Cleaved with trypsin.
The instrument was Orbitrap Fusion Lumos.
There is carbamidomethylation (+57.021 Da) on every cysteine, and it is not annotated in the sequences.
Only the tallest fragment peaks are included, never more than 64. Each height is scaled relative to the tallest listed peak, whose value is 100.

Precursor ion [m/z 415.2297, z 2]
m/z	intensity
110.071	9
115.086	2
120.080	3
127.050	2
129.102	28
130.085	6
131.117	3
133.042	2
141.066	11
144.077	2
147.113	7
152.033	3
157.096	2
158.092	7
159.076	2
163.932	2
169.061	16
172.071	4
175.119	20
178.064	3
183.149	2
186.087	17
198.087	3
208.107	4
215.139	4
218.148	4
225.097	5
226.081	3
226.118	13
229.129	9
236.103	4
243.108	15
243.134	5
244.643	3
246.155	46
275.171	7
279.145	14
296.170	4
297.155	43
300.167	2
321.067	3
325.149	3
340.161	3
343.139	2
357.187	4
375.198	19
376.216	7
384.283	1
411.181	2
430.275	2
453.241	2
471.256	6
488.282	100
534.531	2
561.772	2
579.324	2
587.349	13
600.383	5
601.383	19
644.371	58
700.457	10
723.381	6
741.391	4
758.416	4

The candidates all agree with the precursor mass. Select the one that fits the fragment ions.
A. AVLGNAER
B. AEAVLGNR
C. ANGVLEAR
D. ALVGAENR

ANGVLEAR, labeled C. Looking at matched b and y ions, we get 3 for A, 2 for B, 10 for C and 2 for D.

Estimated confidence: 0.99
Ion assignments: internal GV-CO 129.102, internal NG-CO 144.077, internal GV 157.096, a2 158.092, b2-NH3 169.061, internal NG 172.071, y1 175.119, b2 186.087, internal LE-CO 215.139, b3-H2O 225.097, b3-NH3 226.081, y2-NH3 229.129, b3 243.108, internal LE 243.134, y4^2 244.643, y2 246.155, b4-NH3 325.149, y3-H2O 357.187, y3 375.198, y4-NH3 471.256, y4 488.282, y5 587.349, y6 644.371, y7-NH3 741.391, y7 758.416